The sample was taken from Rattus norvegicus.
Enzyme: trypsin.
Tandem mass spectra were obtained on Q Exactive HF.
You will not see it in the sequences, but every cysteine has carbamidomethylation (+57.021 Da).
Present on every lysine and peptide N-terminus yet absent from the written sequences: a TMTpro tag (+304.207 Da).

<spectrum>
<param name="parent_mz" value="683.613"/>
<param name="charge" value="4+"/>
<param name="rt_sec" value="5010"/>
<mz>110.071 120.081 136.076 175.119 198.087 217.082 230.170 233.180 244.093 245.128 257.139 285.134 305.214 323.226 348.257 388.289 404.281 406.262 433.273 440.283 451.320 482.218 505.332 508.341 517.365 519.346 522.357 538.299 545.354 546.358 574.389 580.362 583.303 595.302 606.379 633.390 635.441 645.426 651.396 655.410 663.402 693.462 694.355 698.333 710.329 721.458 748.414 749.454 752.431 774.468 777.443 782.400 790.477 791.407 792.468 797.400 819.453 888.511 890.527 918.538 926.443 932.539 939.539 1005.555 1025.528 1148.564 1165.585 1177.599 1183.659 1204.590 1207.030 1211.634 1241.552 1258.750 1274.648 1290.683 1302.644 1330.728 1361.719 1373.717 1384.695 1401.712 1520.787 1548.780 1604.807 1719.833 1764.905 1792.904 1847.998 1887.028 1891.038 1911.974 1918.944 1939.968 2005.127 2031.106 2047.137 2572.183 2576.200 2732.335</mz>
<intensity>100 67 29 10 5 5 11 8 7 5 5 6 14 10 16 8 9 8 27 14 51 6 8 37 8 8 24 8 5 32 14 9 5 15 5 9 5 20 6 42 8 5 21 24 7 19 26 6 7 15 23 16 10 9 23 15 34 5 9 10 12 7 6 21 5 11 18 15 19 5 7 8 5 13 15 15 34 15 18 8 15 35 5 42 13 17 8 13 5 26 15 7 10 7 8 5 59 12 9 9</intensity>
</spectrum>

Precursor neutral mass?
Subtract 1.00728 from the m/z and multiply the result by 4: 2730.423 Da.

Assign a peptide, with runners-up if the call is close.
TLSGNIDCHVFPFFHFGK
Conf.: very high, 99%
Next best: none

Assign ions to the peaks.
Imm-H at 110.071, Imm-F at 120.081, cleaved tag at 305.214, b1 at 406.262, y1 at 451.320, y2 at 508.341, b2 at 519.346, b3 at 606.379, y3 at 655.410, b4 at 663.402, a5 at 749.454, b5 at 777.443, y4 at 792.468, b6 at 890.527, y5 at 939.539, b7 at 1005.555, b8-17 at 1148.564, b8 at 1165.585, y7 at 1183.659, a9 at 1274.648, b9 at 1302.644, y8 at 1330.728, a10 at 1373.717, b10-17 at 1384.695, b10 at 1401.712, a11 at 1520.787, b11 at 1548.780, a13 at 1764.905, b13 at 1792.904, a14 at 1911.974, b14 at 1939.968